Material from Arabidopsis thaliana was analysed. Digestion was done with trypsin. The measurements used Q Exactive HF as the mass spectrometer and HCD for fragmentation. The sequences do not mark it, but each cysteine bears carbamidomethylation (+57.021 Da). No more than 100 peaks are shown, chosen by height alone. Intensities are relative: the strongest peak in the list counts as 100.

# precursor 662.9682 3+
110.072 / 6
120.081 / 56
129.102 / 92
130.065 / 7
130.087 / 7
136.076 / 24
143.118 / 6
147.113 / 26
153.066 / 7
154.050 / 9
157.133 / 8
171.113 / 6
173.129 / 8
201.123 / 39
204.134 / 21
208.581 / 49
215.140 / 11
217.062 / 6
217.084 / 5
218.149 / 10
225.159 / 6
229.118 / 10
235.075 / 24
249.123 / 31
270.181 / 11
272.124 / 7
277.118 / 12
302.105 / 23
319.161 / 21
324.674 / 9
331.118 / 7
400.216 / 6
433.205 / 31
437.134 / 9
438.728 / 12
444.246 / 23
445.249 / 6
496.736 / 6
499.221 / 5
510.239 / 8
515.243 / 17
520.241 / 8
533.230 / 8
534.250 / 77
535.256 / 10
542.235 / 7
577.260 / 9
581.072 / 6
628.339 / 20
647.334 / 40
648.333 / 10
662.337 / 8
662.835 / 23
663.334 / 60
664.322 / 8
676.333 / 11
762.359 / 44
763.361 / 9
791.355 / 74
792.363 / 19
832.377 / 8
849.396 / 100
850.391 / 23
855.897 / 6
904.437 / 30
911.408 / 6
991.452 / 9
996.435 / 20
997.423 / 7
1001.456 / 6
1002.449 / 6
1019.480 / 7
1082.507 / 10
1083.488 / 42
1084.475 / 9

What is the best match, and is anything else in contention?
FEKDGVDISM(+15.99)SDITNDGK
Confidence in the match: 99%

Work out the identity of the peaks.
120.08 imm. F, 129.10 y1-H2O, 130.09 y1-NH3, 147.11 y1, 173.13 internal IS-CO, 201.12 internal IS, 204.13 y2, 215.14 internal IT, 217.06 internal SM(+15.99)-H2O, 229.12 internal DI, 235.08 internal SM(+15.99), 249.12 a2, 272.12 internal DGV, 277.12 b2, 319.16 y3, 400.22 internal KDGV, 433.21 y4, 437.13 internal SM(+15.99)SD, 510.24 y10-CH4SO 2+, 520.24 b4, 533.23 y10-H2O 2+, 534.25 y5, 535.26 y5 isotope, 542.24 y10 2+, 577.26 b5, 647.33 y6, 648.33 a6, 676.33 b6, 762.36 y7, 763.36 a7, 791.36 b7, 792.36 b7 isotope, 832.38 y8-NH3, 849.40 y8, 855.90 y16 2+, 904.44 b8, 911.41 y17-H2O 2+, 996.44 y9

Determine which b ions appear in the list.
b2, b4, b5, b6, b7 and b8.

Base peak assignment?
The peak at m/z 849.396 belongs to y8, i.e. the last 8 residues (SDITNDGK), charge 1+.